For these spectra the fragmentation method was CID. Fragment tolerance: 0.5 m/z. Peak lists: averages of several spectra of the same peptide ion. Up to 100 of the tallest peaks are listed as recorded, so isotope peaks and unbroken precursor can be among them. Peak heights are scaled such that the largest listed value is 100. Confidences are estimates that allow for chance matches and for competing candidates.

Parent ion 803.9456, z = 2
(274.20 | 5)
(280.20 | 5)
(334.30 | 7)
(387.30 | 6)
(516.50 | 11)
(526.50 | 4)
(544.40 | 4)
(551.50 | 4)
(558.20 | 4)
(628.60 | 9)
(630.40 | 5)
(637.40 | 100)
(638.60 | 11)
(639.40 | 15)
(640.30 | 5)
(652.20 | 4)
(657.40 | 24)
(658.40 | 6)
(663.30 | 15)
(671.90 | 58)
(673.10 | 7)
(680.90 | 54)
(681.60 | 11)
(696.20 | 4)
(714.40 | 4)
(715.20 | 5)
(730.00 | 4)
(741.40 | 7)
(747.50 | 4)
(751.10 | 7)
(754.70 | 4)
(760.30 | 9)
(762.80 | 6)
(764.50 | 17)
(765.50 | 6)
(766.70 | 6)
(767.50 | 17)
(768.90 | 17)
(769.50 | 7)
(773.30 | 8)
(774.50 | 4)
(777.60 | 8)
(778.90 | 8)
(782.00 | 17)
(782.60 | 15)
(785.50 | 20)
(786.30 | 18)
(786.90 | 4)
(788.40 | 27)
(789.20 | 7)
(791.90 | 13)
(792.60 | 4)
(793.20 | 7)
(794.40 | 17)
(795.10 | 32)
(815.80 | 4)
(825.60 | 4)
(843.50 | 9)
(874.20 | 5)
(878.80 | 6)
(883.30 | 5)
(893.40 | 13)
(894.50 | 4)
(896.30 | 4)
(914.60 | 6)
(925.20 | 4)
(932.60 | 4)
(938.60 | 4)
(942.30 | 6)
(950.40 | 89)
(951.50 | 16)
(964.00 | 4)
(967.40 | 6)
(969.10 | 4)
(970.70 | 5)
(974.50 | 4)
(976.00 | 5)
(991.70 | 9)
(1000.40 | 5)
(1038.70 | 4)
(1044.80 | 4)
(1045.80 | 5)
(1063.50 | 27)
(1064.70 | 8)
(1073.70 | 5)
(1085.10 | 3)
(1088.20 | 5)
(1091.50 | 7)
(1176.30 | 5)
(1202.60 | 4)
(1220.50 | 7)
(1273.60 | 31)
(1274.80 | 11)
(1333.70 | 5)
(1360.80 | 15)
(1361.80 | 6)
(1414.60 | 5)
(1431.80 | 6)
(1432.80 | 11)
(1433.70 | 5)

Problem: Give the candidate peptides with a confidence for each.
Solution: VFSPLLGETFELVR 0.99

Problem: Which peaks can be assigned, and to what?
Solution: 274.20 (y2+); 387.30 (y3+); 663.30 (y5+); 764.50 (y6+); 893.40 (y7+); 950.40 (y8+); 1063.50 (y9+); 1273.60 (y11+); 637.40 (y11++); 1360.80 (y12+); 680.90 (y12++); 657.40 (b6+); 714.40 (b7+); 843.50 (b8+); 1091.50 (b10+); 1220.50 (b11+); 1333.70 (b12+); 1432.80 (b13+); 671.90 (y12-H2O++); 639.40 (b6-H2O+); 1202.60 (b11-H2O+); 1414.60 (b13-H2O+); 795.10 (p-H2O++); 640.30 (b6-H2O+ isotope); 658.40 (b6+ isotope); 765.50 (y6+ isotope); 894.50 (y7+ isotope); 951.50 (y8+ isotope); 1064.70 (y9+ isotope); 1361.80 (y12+ isotope); 1433.70 (b13+ isotope)

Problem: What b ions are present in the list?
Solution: b6, b7, b8, b10, b11, b12 and b13.